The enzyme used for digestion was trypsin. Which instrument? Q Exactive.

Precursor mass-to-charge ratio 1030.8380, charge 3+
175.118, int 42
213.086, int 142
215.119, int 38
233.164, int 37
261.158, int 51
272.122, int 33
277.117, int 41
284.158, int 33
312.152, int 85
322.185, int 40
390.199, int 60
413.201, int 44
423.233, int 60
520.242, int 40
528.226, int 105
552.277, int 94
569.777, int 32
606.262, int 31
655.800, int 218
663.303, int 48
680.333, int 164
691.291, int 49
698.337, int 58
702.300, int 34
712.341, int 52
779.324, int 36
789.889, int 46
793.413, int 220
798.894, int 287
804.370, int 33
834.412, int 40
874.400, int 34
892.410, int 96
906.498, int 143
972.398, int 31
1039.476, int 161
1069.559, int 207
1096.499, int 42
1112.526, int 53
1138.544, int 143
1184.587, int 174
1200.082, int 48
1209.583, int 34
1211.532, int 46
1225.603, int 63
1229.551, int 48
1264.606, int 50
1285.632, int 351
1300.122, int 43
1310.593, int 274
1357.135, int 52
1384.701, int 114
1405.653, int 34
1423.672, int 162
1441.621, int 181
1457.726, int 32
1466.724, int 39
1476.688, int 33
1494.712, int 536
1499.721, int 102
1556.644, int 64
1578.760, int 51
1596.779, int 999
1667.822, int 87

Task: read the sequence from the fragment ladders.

Neutral precursor mass: 3089.492 Da, from m/z 1030.8380 at charge 3+.

y series, read from the C-terminus, beginning at water plus a proton (19.018):
y1 175.118: +156.100 = R
y2 322.185: +147.067 = F
y3 423.233: +101.048 = T
y4 552.277: +129.044 = E
y5 680.333: +128.056 = Q
y6 793.413: +113.080 = L/I
y7 906.498: +113.085 = L/I
y8 1069.559: +163.061 = Y
y9 1184.587: +115.028 = D
y10 1285.632: +101.045 = T
y11 1384.701: +99.069 = V
y12 1499.721: +115.020 = D
y13 1596.779: +97.058 = P
y14 1667.822: +71.043 = A
Gap from the last y ion to MH+: 1422.68 = a gap that this step does not resolve

The b ladder begins at 1.007 (a proton) and is read from the N-terminus:
b ion 779.324: +778.317 = a gap that this step does not resolve
b ion 892.410: +113.086 = L/I
b ion 1039.476: +147.066 = F
b ion 1138.544: +99.068 = V
b ion 1310.593: +172.049 = a mass that would fit D + G
b ion 1423.672: +113.079 = L/I
b ion 1494.712: +71.040 = A

From these steps alone: [gap 778.317]LFV[gap 172.049]LAPDVTDYLLQETFR. L stands for leucine or isoleucine, which have the same mass.

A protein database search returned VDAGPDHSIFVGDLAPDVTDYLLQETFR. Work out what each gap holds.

778.317: VDAGPDHS, 778.325 by calculation
172.049: GD, 172.048 by calculation
Peptide mass: 3089.498 Da (calculated).

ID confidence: very strong
Annotated peaks: 1596.78 -> y13; 1494.71 -> b15; 1285.63 -> y10; 798.89 -> y13++; 1310.59 -> b13; 793.41 -> y6; 655.80 -> b13++; 1069.56 -> y8; 1184.59 -> y9; 680.33 -> y5; 1423.67 -> b14; 1039.48 -> b10; 906.50 -> y7; 1138.54 -> b11; 213.09 -> internal PD; 1384.70 -> y11; 528.23 -> internal PDVTD; 1499.72 -> y12; 892.41 -> b9; 552.28 -> y4; 1667.82 -> y14; 312.15 -> internal PDV; 423.23 -> y3; 712.34 -> b14++; 261.16 -> internal IF; 1578.76 -> y13-H2O; 691.29 -> internal PDVTDY; 663.30 -> y5-NH3; 789.89 -> y13-H2O++; 413.20 -> internal PDVT; 175.12 -> y1; 322.19 -> y2; 834.41 -> y14++; 520.24 -> b10++; 1466.72 -> a15; 233.16 -> internal IF-CO; 779.32 -> b8; 874.40 -> b9-H2O; 1405.65 -> b14-H2O; 272.12 -> internal VGD; 569.78 -> b11++